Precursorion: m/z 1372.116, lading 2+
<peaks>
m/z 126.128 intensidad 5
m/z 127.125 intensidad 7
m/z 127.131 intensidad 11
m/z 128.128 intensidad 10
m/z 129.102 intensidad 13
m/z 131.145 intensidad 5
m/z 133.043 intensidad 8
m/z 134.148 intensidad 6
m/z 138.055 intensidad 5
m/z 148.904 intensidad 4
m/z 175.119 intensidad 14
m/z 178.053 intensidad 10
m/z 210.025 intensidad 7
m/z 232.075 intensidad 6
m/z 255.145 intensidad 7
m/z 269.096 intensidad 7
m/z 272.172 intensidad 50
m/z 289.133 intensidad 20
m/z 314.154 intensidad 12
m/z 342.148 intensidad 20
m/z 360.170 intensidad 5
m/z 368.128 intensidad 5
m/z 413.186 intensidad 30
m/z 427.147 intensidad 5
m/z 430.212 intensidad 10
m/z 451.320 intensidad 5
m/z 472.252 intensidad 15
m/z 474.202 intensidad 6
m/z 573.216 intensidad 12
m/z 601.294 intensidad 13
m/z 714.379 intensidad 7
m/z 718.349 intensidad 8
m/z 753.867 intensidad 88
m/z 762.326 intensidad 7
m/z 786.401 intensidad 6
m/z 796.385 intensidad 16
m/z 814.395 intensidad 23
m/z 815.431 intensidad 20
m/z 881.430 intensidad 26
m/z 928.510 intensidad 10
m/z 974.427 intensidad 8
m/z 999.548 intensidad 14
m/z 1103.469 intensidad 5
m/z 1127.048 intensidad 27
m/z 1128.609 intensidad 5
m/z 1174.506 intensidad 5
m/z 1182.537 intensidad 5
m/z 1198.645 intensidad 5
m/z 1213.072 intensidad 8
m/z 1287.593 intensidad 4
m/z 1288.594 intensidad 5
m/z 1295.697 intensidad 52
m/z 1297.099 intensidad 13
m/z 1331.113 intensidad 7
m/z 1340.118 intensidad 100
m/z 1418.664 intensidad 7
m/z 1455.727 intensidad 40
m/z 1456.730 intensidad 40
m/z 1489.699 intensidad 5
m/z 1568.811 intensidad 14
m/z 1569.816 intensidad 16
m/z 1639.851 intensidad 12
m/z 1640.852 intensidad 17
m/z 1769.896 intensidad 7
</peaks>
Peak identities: imm C(cam) (133.043); y1 (175.119); b4-CH4SO (427.147); y11^2 (718.349); y12^2 (753.867); y7 (881.430); y19^2 (1127.048); y9 (1182.537); y21^2 (1213.072); p-CH4SO^2 (1340.118); y11-NH3 (1418.664); y12-NH3 (1489.699)
ID: [Acetyl]-M[Oxidation]EGDLSGFNIDAPRWDQC[Carbamidomethyl]TFLGR
Assignment confidence: 90%
Modifications: acetylation on the N-terminus, oxidation on M1 and carbamidomethylation on C18 | Elemental formula: C118H175N33O39S2 | Matched intensity: 31% | Cleavages seen: 7 of 22 | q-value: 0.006 | Stretches of unproven order: M1-E2, G3-D4, L5-D11, P13-R14, W15-D16, Q17-G22

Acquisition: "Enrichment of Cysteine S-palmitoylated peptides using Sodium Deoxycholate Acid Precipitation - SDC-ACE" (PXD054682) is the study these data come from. The study's record names Acyrthosiphon pisum and Mus musculus. Experimental condition: material: tissue membrane protein fraction (pooled TMT mix of six tissues); tmt channels: kidney, heart, brain, liver, brown adipose tissue, white adipose tissue (2 replicates each), tissue mixture; extract: SDC-ACE enriched de-palmitoylated peptides; method: TMTpro labelling, high pH RP fractionation, Orbitrap Exploris 480, HCD; fraction: high pH fraction 02. Digestion was done with trypsin. Fragmentation used: HCD.